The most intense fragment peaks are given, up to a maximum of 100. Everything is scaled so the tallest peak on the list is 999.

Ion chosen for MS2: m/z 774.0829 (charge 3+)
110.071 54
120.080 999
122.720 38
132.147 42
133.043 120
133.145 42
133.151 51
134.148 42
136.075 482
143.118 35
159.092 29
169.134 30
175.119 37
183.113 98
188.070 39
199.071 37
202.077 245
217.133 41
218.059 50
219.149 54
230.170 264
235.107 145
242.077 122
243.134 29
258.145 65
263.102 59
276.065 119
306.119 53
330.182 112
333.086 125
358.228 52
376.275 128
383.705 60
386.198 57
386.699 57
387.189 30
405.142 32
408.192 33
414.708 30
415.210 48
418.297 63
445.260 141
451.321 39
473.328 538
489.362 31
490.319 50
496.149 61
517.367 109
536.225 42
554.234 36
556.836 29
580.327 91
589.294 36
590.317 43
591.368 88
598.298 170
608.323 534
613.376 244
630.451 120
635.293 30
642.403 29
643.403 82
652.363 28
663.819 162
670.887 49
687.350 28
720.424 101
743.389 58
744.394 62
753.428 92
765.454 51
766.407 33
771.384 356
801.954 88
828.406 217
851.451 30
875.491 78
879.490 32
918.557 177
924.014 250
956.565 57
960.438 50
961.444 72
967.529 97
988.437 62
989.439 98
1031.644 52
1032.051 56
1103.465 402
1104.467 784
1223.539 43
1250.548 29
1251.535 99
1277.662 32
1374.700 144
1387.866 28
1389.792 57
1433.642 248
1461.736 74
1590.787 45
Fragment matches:
120.080,immonium F
136.075,immonium Y
230.170,tag ion
258.145,b3
376.275,y1
387.189,b4
408.192,PFY internal
473.328,y2
556.836,y8++
613.376,y9++
670.887,y10++
720.424,y11++
801.954,y12++
875.491,y13++
924.014,y14++
956.565,y7
967.529,y15++
1032.051,y16++
1461.736,b13
Suggested sequence: SGIESPFYVDLRPLASDPK[TMT6plex]
Est. probability: 99%
PTMs: a TMT 6/10/11-plex tag on K19 | Matched intensity: 33%

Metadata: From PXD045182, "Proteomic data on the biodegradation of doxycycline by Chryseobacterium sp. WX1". The sample comes from Chryseobacterium sp. P567. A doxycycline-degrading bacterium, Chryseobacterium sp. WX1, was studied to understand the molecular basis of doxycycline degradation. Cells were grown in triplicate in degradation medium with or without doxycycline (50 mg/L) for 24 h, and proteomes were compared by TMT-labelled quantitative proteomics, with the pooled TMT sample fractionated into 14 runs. Sample conditions: strain: WX1; material: cells; time: 24 h; medium: doxycycline degradation medium. For digestion, trypsin was used. Measured on Orbitrap Exploris 480 (HCD).